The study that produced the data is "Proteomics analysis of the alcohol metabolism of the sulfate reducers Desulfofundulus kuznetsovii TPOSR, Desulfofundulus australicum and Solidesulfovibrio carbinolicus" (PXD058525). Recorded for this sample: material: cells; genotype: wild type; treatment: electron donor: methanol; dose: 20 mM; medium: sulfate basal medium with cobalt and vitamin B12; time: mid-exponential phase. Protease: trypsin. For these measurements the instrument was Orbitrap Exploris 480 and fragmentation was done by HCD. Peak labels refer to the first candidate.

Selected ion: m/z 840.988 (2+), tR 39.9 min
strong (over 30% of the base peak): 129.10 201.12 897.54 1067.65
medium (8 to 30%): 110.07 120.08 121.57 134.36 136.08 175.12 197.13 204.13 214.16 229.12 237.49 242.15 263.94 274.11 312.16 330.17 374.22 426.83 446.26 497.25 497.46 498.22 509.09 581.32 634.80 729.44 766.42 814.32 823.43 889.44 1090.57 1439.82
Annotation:
ion	m/z
y2	204.13
y4	446.26
y7	729.44
y9	897.54
y11	1067.65
y15	1439.82
b2	242.15
y1-18	129.10
b3-17	312.16
b5-18	497.25
b5-17	498.22
b8-18	766.42
a2	214.16
internal LS	201.12
internal SAD	274.11
ID: QLSADVGIPAGLIELGK - 90%
Molecular formula: C75H129N19O24; Protein: L-threonine dehydrogenase (C3Y92_00550, A0A4P6HFU0); Measured neutral mass: 1679.961 Da